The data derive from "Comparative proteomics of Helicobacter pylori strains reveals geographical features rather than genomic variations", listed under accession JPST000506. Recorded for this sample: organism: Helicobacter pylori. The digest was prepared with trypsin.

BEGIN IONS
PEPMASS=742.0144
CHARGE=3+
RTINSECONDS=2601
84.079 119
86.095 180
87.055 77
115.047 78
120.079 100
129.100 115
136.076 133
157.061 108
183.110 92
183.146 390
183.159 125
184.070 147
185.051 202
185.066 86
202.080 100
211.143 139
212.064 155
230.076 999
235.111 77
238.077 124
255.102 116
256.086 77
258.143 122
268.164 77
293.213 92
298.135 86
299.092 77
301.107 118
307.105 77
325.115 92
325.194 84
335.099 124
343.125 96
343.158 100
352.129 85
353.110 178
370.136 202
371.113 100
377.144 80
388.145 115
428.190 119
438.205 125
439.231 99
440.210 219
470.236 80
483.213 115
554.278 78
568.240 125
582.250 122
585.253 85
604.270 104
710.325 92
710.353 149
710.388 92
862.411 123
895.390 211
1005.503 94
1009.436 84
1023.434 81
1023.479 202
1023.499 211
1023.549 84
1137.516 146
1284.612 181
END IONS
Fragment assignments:
86.095,immonium L/I
87.055,a1
120.079,immonium F
136.076,immonium Y
202.080,a2
212.064,b2-H2O
230.076,b2
258.143,y2-H2O
268.164,int(PLG)
370.136,b4-H2O
371.113,b4-NH3
377.144,int(DFN)
388.145,b4
470.236,int(PTDR)
483.213,b5-H2O
710.353,y5
862.411,y15++
1023.479,y8
1137.516,y9
Interpretation: NN[Deamidated]ASLPLGGDFNPTDRDYEK
Reliability: 0.50
Alternatives: N[Deamidated]NASLPLGGDFNPTDRDYEK [0.40]
These differ only in where the modification sits.